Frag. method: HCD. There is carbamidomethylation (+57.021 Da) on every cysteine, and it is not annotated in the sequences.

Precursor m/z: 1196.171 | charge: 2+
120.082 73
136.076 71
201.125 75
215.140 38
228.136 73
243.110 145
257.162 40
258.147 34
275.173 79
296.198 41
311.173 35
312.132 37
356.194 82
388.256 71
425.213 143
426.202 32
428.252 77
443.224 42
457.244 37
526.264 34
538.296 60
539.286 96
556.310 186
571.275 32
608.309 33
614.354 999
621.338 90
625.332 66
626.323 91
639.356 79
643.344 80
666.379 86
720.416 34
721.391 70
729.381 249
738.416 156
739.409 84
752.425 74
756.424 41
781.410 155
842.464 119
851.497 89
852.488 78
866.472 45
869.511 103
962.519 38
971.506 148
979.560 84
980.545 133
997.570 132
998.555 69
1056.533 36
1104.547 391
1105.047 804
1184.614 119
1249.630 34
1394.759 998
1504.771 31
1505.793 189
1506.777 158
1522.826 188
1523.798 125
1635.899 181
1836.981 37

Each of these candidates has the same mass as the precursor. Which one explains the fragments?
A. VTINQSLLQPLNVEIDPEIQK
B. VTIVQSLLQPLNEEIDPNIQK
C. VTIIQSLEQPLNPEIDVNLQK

Select A (VTINQSLLQPLNVEIDPEIQK).

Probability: 0.99
Ions assigned:
* 275.173 = y2
* 388.256 = y3
* 614.354 = y5
* 729.381 = y6
* 842.464 = y7
* 971.506 = y8
* 1184.614 = y10
* 1394.759 = y12
* 1522.826 = y13
* 1635.899 = y14
* 201.125 = b2
* 428.252 = b4
* 556.310 = b5
* 643.344 = b6
* 756.424 = b7
* 869.511 = b8
* 997.570 = b9
* 257.162 = y2-H2O
* 258.147 = y2-NH3
* 1505.793 = y13-NH3
* 296.198 = b3-H2O
* 538.296 = b5-H2O
* 539.286 = b5-NH3
* 625.332 = b6-H2O
* 626.323 = b6-NH3
* 738.416 = b7-H2O
* 851.497 = b8-H2O
* 852.488 = b8-NH3
* 979.560 = b9-H2O
* 980.545 = b9-NH3
* 215.140 = int. TI
* 228.136 = int. IN
* 243.110 = int. NQ
* 356.194 = int. INQ
* 443.224 = int. INQS
* 457.244 = int. TINQ
* 666.379 = int. PLNVEI